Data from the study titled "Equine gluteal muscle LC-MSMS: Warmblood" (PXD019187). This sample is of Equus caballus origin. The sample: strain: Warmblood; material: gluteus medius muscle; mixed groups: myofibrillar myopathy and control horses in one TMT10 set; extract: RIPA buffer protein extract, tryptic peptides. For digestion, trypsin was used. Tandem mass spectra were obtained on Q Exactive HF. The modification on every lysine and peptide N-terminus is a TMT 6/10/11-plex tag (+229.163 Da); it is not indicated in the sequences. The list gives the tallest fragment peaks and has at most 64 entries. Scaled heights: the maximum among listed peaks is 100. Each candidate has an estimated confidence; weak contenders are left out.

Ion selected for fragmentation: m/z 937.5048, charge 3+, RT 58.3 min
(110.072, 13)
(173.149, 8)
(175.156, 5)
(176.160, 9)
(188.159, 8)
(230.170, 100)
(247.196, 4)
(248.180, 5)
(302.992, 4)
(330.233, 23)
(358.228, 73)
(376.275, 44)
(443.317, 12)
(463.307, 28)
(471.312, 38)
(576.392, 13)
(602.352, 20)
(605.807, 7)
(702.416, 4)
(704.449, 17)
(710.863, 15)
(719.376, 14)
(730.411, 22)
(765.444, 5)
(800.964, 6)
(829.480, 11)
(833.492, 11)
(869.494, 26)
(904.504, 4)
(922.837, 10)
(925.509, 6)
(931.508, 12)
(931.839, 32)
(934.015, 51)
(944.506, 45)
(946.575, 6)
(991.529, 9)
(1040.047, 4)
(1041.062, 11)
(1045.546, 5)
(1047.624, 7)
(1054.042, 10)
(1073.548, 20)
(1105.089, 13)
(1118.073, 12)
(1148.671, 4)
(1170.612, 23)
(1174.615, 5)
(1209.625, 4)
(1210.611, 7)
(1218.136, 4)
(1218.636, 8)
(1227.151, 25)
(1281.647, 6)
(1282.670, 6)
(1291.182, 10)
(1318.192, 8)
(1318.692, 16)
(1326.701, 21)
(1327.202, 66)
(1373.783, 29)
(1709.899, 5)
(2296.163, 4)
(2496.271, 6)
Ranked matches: {"QIMQVDEHARPQTTLEQLSK": "firm"}
Formula: C115[13C]8H206N32[15N]2O38S | Error: -8.4 ppm | Intensity explained: 80% | Backbone bonds with an ion: 18 of 19 | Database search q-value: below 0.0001 | Order taken from the database: P11-Q12
Peak assignments: 376.275 -> y(1), 463.307 -> y(2), 576.392 -> y(3), 704.449 -> y(4), 833.492 -> y(5), 946.575 -> y(6), 1047.624 -> y(7), 1148.671 -> y(8), 1373.783 -> y(10), 765.444 -> y(11)(2+), 800.964 -> y(12)(2+), 869.494 -> y(13)(2+), 934.015 -> y(14)(2+), 991.529 -> y(15)(2+), 1041.062 -> y(16)(2+), 1105.089 -> y(17)(2+), 1170.612 -> y(18)(2+), 1227.151 -> y(19)(2+), 358.228 -> b(1), 471.312 -> b(2), 602.352 -> b(3), 730.411 -> b(4), 829.480 -> b(5), 944.506 -> b(6), 1073.548 -> b(7), 1210.611 -> b(8), 605.807 -> b(8)(2+), 1281.647 -> b(9), 719.376 -> b(10)(2+), 1054.042 -> b(16)(2+), 1118.073 -> b(17)(2+), 1174.615 -> b(18)(2+), 1218.136 -> b(19)(2+), 925.509 -> y(14)-NH3(2+), 1218.636 -> y(19)-NH3(2+), 710.863 -> b(10)-NH3(2+), 1209.625 -> b(19)-NH3(2+), 330.233 -> a(1), 443.317 -> a(2), 702.416 -> a(4), 931.508 -> parent-H2O(3+), 931.839 -> parent-NH3(3+), 110.072 -> imm H, 230.170 -> whole tag